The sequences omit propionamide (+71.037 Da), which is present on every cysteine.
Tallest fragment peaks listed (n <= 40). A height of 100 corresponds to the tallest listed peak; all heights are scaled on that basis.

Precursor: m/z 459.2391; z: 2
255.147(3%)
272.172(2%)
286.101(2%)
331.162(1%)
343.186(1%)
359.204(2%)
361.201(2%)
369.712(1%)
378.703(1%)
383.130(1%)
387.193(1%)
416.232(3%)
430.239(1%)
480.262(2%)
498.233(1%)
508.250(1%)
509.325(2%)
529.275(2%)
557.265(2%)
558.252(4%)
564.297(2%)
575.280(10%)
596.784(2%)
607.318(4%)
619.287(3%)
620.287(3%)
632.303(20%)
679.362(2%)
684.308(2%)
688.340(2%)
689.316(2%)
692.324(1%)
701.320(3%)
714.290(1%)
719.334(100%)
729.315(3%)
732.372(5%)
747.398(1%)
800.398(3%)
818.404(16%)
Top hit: VVSGDTSPR - very strong
Modified residues: none; Elemental formula: C37H64N12O15; Calculated mass: 916.4614 Da; Precursor error: +2.4 ppm; Intensity explained: 74%; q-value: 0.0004; Protein match: Microtubule-associated protein tau (MAPT, P10636); Observed mass: 916.464 Da; Peptide ends: one end was not made by the enzyme; Order not fixed by the main ion series: D5-T6, P8-R9
Annotation:
y2 272.172
y3 359.204
y5 575.280
y6 632.303
y7 719.334
y8 818.404
y2-NH3 255.147
y5-H2O 557.265
y5-NH3 558.252
y7-H2O 701.320
y8-H2O 800.398

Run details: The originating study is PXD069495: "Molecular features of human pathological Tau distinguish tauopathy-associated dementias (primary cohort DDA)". Species sampled: Homo sapiens. The sample: material: cerebral cortex; clinical group: Alzheimer disease; extract: sarkosyl-insoluble fraction. Enzyme used for proteolysis: trypsin. Measured on timsTOF Pro.